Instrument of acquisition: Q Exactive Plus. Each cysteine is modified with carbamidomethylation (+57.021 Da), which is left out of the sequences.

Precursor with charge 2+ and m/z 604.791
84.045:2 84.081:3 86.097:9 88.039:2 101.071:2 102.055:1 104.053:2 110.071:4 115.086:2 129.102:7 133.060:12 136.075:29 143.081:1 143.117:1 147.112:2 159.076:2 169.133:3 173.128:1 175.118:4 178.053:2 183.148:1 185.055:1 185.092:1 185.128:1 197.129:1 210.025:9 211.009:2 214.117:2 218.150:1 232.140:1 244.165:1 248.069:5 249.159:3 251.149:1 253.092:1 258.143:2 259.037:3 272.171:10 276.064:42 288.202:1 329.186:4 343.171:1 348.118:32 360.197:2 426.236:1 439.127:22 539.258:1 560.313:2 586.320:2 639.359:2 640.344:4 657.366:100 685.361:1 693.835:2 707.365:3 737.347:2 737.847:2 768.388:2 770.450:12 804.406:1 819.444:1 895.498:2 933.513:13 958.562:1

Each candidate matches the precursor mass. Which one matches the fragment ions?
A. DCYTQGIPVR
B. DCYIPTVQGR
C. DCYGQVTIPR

B, namely DCYIPTVQGR. b and y ions that find a matching peak: 5 for A, 10 for B and 6 for C.

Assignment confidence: 0.99
Labelled peaks:
Q-NH3 immonium: 84.05
L/I immonium: 86.10
a1: 88.04
Q immonium: 101.07
Y immonium: 136.08
y1: 175.12
y2: 232.14
a2: 248.07
b2: 276.06
y6^2: 329.19
y3-NH3: 343.17
y3: 360.20
int. PTVQ: 426.24
b3: 439.13
y5: 560.31
y6-H2O: 639.36
y6-NH3: 640.34
y6: 657.37
y7: 770.45
y8: 933.51